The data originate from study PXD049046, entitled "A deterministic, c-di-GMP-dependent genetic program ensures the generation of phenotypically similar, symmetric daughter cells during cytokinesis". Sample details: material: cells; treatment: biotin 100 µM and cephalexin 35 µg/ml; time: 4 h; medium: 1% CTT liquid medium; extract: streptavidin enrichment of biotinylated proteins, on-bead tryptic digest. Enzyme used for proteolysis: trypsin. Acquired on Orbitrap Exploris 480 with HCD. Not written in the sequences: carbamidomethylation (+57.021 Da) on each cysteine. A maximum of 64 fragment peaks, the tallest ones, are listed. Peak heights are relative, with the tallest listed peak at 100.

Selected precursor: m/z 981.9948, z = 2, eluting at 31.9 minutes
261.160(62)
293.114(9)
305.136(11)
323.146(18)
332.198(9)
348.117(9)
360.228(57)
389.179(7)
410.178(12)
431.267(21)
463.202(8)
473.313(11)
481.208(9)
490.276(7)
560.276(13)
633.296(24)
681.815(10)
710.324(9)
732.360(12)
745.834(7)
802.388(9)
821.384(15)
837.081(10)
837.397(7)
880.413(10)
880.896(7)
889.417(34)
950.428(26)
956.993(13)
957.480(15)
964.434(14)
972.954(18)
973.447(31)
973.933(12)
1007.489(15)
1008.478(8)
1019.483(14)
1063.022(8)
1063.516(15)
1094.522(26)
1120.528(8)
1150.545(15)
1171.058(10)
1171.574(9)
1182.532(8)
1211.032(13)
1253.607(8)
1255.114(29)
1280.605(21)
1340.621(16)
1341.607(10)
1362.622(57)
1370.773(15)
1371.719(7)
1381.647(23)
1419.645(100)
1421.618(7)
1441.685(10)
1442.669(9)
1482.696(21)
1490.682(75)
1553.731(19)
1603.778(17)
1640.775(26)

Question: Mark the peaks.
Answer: 261.160 (b2) | 360.228 (b3) | 431.267 (int. FVIA) | 473.313 (b4) | 681.815 (y12 2+) | 710.324 (y13 2+) | 802.388 (y15 2+) | 821.384 (y7) | 950.428 (y8) | 1063.516 (y9) | 1150.545 (y10) | 1362.622 (y12) | 1419.645 (y13) | 1490.682 (y14) | 1603.778 (y15)

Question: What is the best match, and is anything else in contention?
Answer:
1. LFVIAGPDSIESEDMALR (confident, 99%)
Apparently also in the isolation window: NAHSATTWSGQYVGGAEAR [z=2] - 323.146 (b3) | 410.178 (b4) | 560.276 (y6) | 1007.489 (y10) | 1094.522 (y11) | 1280.605 (y12) | 1381.647 (y13) | 1482.696 (y14) | 1553.731 (y15) | 1640.775 (y16)